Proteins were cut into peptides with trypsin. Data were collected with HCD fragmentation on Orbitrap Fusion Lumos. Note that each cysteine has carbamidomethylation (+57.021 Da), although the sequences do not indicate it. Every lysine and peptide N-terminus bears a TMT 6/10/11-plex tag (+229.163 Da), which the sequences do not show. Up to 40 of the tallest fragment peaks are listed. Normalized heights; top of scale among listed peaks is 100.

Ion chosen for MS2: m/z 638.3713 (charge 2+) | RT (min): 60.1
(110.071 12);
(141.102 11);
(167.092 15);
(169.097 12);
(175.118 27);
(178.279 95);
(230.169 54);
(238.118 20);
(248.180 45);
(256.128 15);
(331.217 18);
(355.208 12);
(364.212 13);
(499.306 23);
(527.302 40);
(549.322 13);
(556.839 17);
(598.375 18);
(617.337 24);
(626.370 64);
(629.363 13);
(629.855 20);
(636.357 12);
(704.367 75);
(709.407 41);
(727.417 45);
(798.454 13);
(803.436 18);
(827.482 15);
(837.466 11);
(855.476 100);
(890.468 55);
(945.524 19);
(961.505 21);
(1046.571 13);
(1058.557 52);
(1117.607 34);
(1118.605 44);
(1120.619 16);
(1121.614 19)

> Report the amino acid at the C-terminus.
Tyrosine, symbol Y.

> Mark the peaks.
m/z 230.169: tag ion
m/z 331.217: b1
m/z 355.208: y4-H2O 2+
m/z 364.212: y4 2+
m/z 549.322: b3
m/z 629.363: precursor-H2O 2+
m/z 629.855: precursor-NH3 2+
m/z 636.357: b4
m/z 709.407: y4-H2O
m/z 727.417: y4
m/z 798.454: y5
m/z 945.524: y6

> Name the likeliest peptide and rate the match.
{"TFASKTY": "fairly confident"}

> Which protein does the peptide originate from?
von Willebrand factor (VWF, Q28295, Canis lupus), residues 2076 to 2082 (not unique: other genes encoding it, 1).